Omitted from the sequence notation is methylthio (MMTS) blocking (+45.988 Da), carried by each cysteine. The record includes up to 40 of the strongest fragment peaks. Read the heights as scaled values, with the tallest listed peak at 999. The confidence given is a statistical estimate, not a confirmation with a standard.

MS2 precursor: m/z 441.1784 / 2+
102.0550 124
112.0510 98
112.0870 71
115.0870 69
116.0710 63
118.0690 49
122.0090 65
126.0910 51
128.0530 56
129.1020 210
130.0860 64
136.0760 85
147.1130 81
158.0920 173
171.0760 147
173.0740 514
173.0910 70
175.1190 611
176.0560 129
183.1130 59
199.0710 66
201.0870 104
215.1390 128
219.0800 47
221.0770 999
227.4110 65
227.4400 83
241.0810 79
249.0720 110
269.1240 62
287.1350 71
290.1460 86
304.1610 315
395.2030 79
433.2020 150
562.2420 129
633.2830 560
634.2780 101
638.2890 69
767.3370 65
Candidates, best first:
- CVAEEER	98%
PTMs: only the fixed ones
Formula: C33H56N10O14S2
Calculated monoisotopic mass: 880.3419 Da
Precursor mass error: +0.4 ppm
Explained intensity: 58%
Backbone bonds with an ion: 5 of 6
From protein: Phosphoribosylformylglycinamidine synthase (PFAS, O15067)
Location: 1027-1033
Species: Homo sapiens
Neutral mass: 880.342 Da
Residues the ladder does not order: C1-V2
Marked peaks:
- 102.0550: imm(E)
- 112.0870: imm(R-NH3)
- 122.0090: a_1
- 158.0920: y_1-NH3
- 173.0910: internal AE-CO
- 175.1190: y_1
- 201.0870: internal AE
- 221.0770: a_2
- 249.0720: b_2
- 287.1350: y_2-NH3
- 304.1610: y_2
- 433.2020: y_3
- 562.2420: y_4
- 633.2830: y_5

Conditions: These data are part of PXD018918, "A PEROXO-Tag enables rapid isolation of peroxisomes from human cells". The origin of the sample is Homo sapiens. Conditions of this sample: strain: HEK293T; material: whole-cell lysate; extract: none (whole-cell digest); pool: Control-PEROXO and HA-PEROXO cells combined, high pH fractionated. Digestion protease: trypsin. Data were collected on Q Exactive HF-X.